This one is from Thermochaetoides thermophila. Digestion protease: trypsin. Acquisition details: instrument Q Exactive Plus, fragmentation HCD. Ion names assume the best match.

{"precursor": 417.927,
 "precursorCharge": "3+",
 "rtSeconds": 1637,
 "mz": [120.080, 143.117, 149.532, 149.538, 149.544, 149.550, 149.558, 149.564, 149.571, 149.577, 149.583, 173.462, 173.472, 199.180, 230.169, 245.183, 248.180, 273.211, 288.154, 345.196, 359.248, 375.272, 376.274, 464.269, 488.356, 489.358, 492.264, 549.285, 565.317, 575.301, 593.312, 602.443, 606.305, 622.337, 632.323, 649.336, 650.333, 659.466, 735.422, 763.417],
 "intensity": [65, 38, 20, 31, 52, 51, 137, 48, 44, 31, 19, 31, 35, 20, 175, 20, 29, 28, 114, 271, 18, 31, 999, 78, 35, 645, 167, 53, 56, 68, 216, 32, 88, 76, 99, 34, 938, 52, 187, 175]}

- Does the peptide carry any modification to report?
  Yes. Reportable: a TMT 6/10/11-plex tag on the N-terminus and a TMT 6/10/11-plex tag on K7.

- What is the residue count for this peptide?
  Residue count: 7.

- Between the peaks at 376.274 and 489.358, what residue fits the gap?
  The interval measures 113.084 and matches leucine or isoleucine (L/I), residue mass 113.084.

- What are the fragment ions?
  120.080 (immonium F); 230.169 (intact tag); 245.183 (y2++); 345.196 (b1); 359.248 (y1-NH3); 376.274 (y1); 464.269 (a2); 489.358 (y2); 492.264 (b2); 565.317 (a3); 575.301 (b3-H2O); 593.312 (b3); 602.443 (y3); 622.337 (a4); 632.323 (b4-H2O); 650.333 (b4); 659.466 (y4); 735.422 (a5); 763.417 (b5)

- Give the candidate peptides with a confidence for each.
  (+229.16)-DFTGLLK(+229.16)
Reliability: 0.99

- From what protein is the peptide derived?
  Histidine--tRNA ligase, mitochondrial (CTHT_0057790, G0SCM8, Chaetomium thermophilum), residues 395 to 401.

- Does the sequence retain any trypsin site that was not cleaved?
  None were missed.